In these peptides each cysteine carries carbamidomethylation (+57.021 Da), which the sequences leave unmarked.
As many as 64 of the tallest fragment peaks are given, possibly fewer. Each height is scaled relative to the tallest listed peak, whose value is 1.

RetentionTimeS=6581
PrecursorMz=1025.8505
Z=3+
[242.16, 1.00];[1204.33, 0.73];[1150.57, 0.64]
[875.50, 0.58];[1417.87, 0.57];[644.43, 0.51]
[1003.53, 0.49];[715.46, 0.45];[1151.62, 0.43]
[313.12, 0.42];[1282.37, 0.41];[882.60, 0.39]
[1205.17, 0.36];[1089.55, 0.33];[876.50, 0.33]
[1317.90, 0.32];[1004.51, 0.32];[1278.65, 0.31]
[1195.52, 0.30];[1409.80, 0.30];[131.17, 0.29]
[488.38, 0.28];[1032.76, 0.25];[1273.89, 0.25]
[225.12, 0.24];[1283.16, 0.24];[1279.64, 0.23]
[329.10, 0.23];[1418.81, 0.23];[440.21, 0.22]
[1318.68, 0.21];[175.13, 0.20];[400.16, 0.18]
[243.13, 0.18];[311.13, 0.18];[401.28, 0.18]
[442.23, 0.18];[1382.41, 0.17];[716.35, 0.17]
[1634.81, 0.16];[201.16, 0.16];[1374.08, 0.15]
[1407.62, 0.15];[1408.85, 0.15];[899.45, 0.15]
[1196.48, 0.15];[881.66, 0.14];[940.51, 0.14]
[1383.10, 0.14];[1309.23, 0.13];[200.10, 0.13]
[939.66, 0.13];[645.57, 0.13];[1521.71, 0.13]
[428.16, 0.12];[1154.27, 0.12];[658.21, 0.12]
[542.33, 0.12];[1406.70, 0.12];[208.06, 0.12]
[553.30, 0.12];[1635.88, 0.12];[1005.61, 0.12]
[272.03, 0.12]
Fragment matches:
175.13 y1 +R
401.28 y3 +LI
201.16 y3 2+
488.38 y4 +S
644.43 y6 +GV
715.46 y7 +A
875.50 y8 +C
1003.53 y9 +Q
1150.57 y10 +F
1278.65 y11 +Q
1406.70 y12 +Q
1634.81 y14 +NN
939.66 y16 2+ +DK
1032.76 y17 2+ +W
1089.55 y18 2+ +L
1204.33 y20 2+ +TE
1282.37 y22 2+ +GV
1317.90 y23 2+ +A
1382.41 y24 2+ +E
1417.87 y25 2+ +A
242.16 b2 +IQ
313.12 b3 +A
442.23 b4 +E
225.12 b2-NH3
553.30 b6-NH3
542.33 a6
899.45 b9 or b16 2+
645.57 y6 iso1
716.35 y7 iso1
876.50 y8 iso1
1004.51 y9 iso1
1151.62 y10 iso1
1279.64 y11 iso1
1635.88 y14 iso1
Assignment: IQAEAGVTELWDKNNQQFQCAGVSLIR
Assignment confidence: 99%
Modified residues: only the fixed ones
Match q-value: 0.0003
Protein: Cupin type-1 domain-containing protein (LOC101258989, A0A3Q7IWI5)
Location: 46-72
Protein's organism: Solanum lycopersicum
Observed mass: 3074.530 Da
Order not shown by the fragments: I1-Q2, G6-V7, T8-E9, D12-K13, G22-V23

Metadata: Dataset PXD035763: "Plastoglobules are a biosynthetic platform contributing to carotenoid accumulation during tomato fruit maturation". Sample organism: Solanum lycopersicum. Conditions of this sample: strain: Micro-Tom; material: fruit plastoglobules. The protease used was trypsin. Spectra were acquired on Orbitrap Exploris 480. MS2 resolution: low (0.5 m/z tolerance).